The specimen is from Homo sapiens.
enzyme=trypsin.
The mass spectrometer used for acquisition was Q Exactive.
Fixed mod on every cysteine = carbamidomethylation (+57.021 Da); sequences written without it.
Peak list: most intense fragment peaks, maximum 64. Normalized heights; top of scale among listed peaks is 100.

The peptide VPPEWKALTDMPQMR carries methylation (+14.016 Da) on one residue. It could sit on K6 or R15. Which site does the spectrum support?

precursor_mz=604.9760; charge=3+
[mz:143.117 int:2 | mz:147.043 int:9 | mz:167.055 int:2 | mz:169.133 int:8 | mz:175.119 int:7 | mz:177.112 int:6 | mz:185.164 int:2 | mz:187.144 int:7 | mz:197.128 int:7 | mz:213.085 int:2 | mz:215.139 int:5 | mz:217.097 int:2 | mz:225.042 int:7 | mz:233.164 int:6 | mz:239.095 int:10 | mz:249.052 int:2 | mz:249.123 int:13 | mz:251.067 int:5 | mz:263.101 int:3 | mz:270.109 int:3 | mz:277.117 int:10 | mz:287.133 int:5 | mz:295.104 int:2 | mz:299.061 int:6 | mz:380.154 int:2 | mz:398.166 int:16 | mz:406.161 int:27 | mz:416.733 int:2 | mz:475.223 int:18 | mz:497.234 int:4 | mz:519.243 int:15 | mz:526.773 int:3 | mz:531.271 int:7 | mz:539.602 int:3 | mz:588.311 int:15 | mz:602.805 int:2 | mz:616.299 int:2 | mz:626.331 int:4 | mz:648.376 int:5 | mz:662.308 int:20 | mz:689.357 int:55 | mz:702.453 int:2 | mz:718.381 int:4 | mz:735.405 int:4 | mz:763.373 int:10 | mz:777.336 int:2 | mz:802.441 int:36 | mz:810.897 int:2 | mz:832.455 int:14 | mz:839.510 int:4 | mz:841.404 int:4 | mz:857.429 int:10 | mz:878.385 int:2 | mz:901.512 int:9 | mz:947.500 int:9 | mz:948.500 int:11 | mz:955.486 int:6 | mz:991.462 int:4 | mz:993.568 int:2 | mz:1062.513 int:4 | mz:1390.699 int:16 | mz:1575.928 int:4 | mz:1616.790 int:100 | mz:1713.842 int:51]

K6 carries the modification: VPPEWK(+14.02)ALTDMPQMR. Localization to K6 is in line with y1 at 175.119, y4 at 531.271 and y5 at 662.308; localization to R15 is not.

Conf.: good, 90%
Fragment annotation:
y1: 175.119
y4: 531.271
y5: 662.308
y6: 777.336
y7: 878.385
y8: 991.462
y9: 1062.513
y10++: 602.805
y11: 1390.699
y13: 1616.790
y13+++: 539.602
y14: 1713.842
y14++: 857.429
b2: 197.128
b14-H2O++: 810.897
a2: 169.133
internal PEWK(+14.02)A: 626.331